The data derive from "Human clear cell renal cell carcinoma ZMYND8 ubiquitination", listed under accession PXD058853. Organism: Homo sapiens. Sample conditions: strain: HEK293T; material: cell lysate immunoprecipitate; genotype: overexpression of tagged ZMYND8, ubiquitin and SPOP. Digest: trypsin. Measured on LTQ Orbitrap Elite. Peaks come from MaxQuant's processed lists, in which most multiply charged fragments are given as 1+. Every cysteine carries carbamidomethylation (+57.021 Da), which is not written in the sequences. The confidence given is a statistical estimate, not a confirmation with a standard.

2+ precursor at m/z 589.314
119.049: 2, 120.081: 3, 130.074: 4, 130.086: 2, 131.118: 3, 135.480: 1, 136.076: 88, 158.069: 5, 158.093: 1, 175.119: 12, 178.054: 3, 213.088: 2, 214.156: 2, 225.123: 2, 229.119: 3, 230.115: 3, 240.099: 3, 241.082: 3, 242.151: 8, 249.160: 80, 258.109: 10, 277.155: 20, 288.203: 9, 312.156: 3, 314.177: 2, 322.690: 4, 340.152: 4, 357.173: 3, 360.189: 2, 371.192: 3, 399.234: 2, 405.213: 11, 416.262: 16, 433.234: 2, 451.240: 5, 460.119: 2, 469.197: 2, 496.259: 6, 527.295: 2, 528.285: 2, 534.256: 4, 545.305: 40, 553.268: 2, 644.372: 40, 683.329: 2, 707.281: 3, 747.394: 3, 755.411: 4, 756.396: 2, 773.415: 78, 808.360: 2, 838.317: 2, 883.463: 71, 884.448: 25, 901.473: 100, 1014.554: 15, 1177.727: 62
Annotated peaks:
y1 +R	175.119
y2 +L	288.203
y3 +Q	416.262
y4 +E	545.305
y5 +V	644.372
y5^2	322.690
y6 +E	773.415
y7 +Q	901.473
y7^2	451.240
y8 +L	1014.554
b2 +YL	277.155
b3 +Q	405.213
b4 +E	534.256
y1-NH3	158.093
y3-NH3	399.234
y4-H2O	527.295
y5-NH3^2	314.177
y6-H2O	755.411
y6-NH3	756.396
y7-H2O	883.463
y7-NH3	884.448
a2	249.160
int(LQ-CO)	214.156
int(EV)	229.119
int(QE-CO)	230.115
int(QE-H2O)	240.099
int(LQ)	242.151
int(QE)	258.109
int(LQE)	371.192
imm(Y)	136.076
Candidate: YLQEVEQLR, 99%
Calculated mass: 1176.6139 Da; Intensity explained: 83%; Cleavages seen: 8 of 8; Protein match: RNA-binding protein FXR2 (FXR2, P51116); Location: 367-375; Species: Homo sapiens; Cleavage: one end was not made by the enzyme; Order not shown by the fragments: none